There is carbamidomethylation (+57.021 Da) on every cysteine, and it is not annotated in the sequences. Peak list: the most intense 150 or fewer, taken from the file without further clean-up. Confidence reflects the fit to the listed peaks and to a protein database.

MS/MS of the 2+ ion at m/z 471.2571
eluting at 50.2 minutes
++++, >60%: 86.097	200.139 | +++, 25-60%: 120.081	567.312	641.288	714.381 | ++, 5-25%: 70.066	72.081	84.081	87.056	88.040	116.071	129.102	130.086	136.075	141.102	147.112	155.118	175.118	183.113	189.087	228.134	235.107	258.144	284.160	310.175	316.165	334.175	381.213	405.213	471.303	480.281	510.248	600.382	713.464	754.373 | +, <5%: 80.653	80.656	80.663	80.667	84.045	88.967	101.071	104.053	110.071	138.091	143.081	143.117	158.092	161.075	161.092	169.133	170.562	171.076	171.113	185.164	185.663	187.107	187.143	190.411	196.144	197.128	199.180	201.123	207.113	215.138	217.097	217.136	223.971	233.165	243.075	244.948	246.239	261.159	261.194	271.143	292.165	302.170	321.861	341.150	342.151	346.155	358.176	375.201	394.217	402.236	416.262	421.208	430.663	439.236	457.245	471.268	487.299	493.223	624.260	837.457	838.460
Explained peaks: 147.112 y1, 310.175 y2, 381.213 y3, 480.281 y4, 567.312 y5, 284.160 y5++, 714.381 y6, 228.134 b2, 375.201 b3, 129.102 y1-H2O, 130.086 y1-NH3, 292.165 y2-H2O, 358.176 b3-NH3, 87.056 a1, 200.139 a2, 143.117 int VA-CO, 171.113 int VA, 187.107 int SV, 207.113 int FS-CO, 217.097 int FS-H2O, 233.165 int LF-CO, 235.107 int FS, 258.144 int SVA, 261.159 int LF, 316.165 int FSV-H2O, 334.175 int FSV, 405.213 int FSVA, 421.208 int SVAY, 72.081 imm V, 84.081 imm K-NH3, 86.097 imm L/I, 120.081 imm F, 136.075 imm Y
Interpretation: NLFSVAYK - very high
Modified residues: none | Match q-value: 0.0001 | Protein match: 14-3-3 protein, putative (G4LWW0) | Residues: 54-61
Probably mixed in: STLMFGMR/2 at m/z 471.73, with 175.118 y1, 189.087 b2, 302.170 b3, 510.248 y4, 641.288 y5, 754.373 y6

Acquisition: This sample is of Schistosoma mansoni origin. Dissected worm fragments were sonicated, denatured with RapiGest, reduced, alkylated and trypsin-digested; 700 ng of peptides per run were separated over a 90 min gradient on a Q Exactive HF in positive mode with Top16 DDA. Sample details: material: esophageal fragment of adult worm; time: adult, 45 days after mouse infection. Digest: trypsin. Instrument | Q Exactive HF.